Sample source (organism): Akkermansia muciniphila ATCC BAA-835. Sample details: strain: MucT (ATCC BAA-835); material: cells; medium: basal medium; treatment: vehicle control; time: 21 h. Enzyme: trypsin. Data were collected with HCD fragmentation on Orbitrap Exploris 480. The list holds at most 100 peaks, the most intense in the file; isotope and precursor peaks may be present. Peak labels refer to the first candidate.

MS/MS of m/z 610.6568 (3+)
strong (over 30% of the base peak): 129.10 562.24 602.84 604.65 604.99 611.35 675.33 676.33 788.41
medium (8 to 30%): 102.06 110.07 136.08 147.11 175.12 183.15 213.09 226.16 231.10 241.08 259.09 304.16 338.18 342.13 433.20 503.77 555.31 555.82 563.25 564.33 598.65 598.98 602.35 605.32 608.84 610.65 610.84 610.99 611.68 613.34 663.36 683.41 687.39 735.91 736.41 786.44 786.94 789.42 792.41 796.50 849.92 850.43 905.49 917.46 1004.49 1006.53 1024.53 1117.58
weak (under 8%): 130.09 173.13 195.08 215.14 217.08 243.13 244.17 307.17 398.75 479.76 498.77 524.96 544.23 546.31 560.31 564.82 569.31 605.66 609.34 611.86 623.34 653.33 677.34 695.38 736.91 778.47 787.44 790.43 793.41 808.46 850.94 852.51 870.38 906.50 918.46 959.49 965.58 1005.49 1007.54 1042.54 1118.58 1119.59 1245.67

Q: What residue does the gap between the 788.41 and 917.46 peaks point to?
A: A residue mass of 129.04, that of glutamate (E), matches the observed gap of 129.05.

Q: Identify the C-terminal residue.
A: R (arginine).

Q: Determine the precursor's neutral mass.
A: Subtract 1.00728 from the m/z and multiply the result by 3: 1828.949 Da.

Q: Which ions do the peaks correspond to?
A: 102.06: a1; 175.12: y1; 215.14: int EI-CO; 217.08: int SE; 226.16: int PK; 231.10: a2; 241.08: b2-H2O; 243.13: int EI; 259.09: b2; 304.16: y2; 342.13: b3-H2O; 433.20: y3; 544.23: y4-H2O; 562.24: y4; 563.25: y4 13C; 569.31: b10-H2O(2+); 604.65: prec-H2O(3+); 604.99: prec-H2O(3+) 13C; 605.32: prec-H2O(3+) 13C2; 605.66: prec-H2O(3+) 13C3; 610.65: prec(3+); 610.99: prec(3+) 13C; 623.34: y10(2+); 675.33: y5; 676.33: y5 13C; 677.34: y5 13C2; 683.41: int PKKLSE; 687.39: y11(2+); 695.38: b6-H2O; 735.91: y12(2+); 736.41: y12(2+) 13C; 736.91: y12(2+) 13C2; 786.44: y13(2+); 786.94: y13(2+) 13C; 787.44: y13(2+) 13C2; 788.41: y6; 789.42: y6 13C; 808.46: b7-H2O; 917.46: y7; 918.46: y7 13C; 1004.49: y8; 1005.49: y8 13C; 1024.53: b9-H2O; 1042.54: b9; 1117.58: y9; 1118.58: y9 13C; 1245.67: y10

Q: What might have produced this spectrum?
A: EETPKKLSEILEEER
How sure: 99%

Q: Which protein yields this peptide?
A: RNA polymerase sigma factor SigA (sigA, B2UM02), residues 126 to 140.